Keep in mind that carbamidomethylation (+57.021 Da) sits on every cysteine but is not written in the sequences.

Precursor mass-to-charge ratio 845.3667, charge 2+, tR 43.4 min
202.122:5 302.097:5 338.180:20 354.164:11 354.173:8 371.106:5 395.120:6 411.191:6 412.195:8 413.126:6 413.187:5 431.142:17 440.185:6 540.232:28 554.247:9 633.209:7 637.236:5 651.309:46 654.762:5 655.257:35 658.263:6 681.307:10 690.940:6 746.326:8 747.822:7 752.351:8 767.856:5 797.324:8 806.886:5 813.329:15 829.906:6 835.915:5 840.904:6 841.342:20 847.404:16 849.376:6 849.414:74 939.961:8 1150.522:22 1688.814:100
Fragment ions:
302.097 int GED
338.180 y2
354.164 b3
411.191 b4
431.142 int EGED
540.232 b5
554.247 y4
637.236 b6-H2O
651.309 y5
655.257 b6
752.351 y6
841.342 b7
849.414 y7
1150.522 y9
Top hit: [-17.0265]-QLEGEDWPTPTDYR
Confidence: 90%
Modifications: cyclisation to pyroglutamate on the N-terminus; Calculated mass: 1688.7318 Da; Share of listed intensity explained: 53%; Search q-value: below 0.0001; From protein: Membrane alanine aminopeptidase (CCNA_01202, A0A0H3C5Y0); Residues: 43-56; Taxon: Caulobacter vibrioides; Residues the ladder does not order: Q1-E3, T11-D12, Y13-R14

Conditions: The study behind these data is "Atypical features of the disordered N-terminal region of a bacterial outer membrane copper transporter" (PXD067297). Source organism: Caulobacter vibrioides NA1000. Recorded for this sample: strain: NA1000; medium: PYE. The proteins underwent trypsin digestion. MS/MS acquired on timsTOF Pro.